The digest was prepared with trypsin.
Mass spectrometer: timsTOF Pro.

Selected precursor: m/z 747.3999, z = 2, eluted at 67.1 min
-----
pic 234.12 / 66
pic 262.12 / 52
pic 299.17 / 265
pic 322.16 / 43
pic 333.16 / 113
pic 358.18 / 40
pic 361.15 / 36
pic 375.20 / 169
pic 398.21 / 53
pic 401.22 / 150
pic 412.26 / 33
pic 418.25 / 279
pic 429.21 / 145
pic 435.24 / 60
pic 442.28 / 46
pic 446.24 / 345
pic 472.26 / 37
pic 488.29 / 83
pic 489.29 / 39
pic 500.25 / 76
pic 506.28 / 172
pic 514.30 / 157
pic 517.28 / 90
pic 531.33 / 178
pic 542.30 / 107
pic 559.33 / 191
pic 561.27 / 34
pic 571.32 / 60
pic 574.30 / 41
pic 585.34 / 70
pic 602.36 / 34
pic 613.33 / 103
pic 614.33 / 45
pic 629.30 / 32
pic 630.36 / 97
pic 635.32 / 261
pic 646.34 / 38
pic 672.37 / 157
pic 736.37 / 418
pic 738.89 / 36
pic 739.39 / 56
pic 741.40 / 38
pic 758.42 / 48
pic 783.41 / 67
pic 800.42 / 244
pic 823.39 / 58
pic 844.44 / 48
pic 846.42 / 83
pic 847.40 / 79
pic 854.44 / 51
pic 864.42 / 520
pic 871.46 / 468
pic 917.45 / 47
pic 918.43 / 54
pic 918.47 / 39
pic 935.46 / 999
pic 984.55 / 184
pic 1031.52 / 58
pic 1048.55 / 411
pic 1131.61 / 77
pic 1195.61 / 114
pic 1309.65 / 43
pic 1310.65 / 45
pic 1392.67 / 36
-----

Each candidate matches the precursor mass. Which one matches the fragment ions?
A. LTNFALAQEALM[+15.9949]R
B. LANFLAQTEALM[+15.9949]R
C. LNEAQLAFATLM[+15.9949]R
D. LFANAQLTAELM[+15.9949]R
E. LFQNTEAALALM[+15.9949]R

B. Matching the b and y ions to the spectrum gives 4 for A, 15 for B, 2 for C, 8 for D and 3 for E.

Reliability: 99%
Fragment matches:
- 234.12: NF-CO internal
- 262.12: NF internal
- 299.17: b3
- 322.16: y2
- 333.16: ANF internal
- 375.20: NFL internal
- 418.25: a4
- 429.21: b4-NH3
- 435.24: y3
- 442.28: y4-CH4SO
- 446.24: b4
- 506.28: y4
- 531.33: a5
- 542.30: b5-NH3
- 559.33: b5
- 571.32: y5-CH4SO
- 602.36: a6
- 613.33: b6-NH3
- 630.36: b6
- 635.32: y5
- 672.37: y6-CH4SO
- 736.37: y6
- 738.89: precursor-NH3(2+)
- 739.39: precursor-NH3(2+) iso1
- 741.40: b7-NH3
- 758.42: b7
- 800.42: y7-CH4SO
- 846.42: y7-H2O
- 847.40: y7-NH3
- 864.42: y7
- 871.46: y8-CH4SO
- 917.45: y8-H2O
- 918.43: y8-NH3
- 935.46: y8
- 984.55: y9-CH4SO
- 1031.52: y9-NH3
- 1048.55: y9
- 1131.61: y10-CH4SO
- 1195.61: y10
- 1309.65: y11
- 1310.65: y11 iso1